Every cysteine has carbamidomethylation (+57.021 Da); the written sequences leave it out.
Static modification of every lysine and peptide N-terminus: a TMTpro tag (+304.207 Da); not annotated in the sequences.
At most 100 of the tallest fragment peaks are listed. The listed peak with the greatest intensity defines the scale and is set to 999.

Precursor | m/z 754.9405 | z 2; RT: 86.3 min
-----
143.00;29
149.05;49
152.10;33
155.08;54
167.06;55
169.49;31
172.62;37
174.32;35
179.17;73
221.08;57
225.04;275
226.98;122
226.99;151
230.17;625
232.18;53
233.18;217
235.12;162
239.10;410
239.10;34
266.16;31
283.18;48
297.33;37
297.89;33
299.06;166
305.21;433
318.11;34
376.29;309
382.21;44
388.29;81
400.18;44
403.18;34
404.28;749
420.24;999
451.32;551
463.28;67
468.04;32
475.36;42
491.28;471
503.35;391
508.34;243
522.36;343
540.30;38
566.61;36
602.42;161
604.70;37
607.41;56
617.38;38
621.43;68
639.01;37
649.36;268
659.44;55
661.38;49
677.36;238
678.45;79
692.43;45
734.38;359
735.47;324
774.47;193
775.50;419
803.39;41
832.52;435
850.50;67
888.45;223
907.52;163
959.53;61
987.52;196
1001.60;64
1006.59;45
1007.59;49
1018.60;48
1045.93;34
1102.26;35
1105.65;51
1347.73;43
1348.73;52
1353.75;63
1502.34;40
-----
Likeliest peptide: DAWGPGVAK (confident)
Mods: only the fixed ones
Elemental formula: C57[13C]14H111N13[15N]4O18
Precursor error: +1.4 ppm
Matched intensity: 45%
Bond coverage: 8 of 8
Protein match: Transferrin receptor protein 1 (Tfrc, Q99376)
Position in protein: 411-419
Order taken from the database: none
Peak annotations: [(420.24, "b1"), (451.32, "y1"), (491.28, "b2"), (832.52, "y6"), (305.21, "cleaved tag"), (775.50, "y5"), (734.38, "b4"), (522.36, "y2"), (649.36, "a3"), (677.36, "b3"), (888.45, "b6"), (987.52, "b7"), (678.45, "y4"), (621.43, "y3"), (463.28, "a2"), (959.53, "a7"), (155.08, "int. GP"), (1018.60, "y7")]

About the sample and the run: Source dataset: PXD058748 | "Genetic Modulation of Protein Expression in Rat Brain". Organism: Rattus norvegicus. Recorded for this sample: material: whole brain. Proteolysis was carried out with trypsin. Acquisition: HCD on Orbitrap Fusion.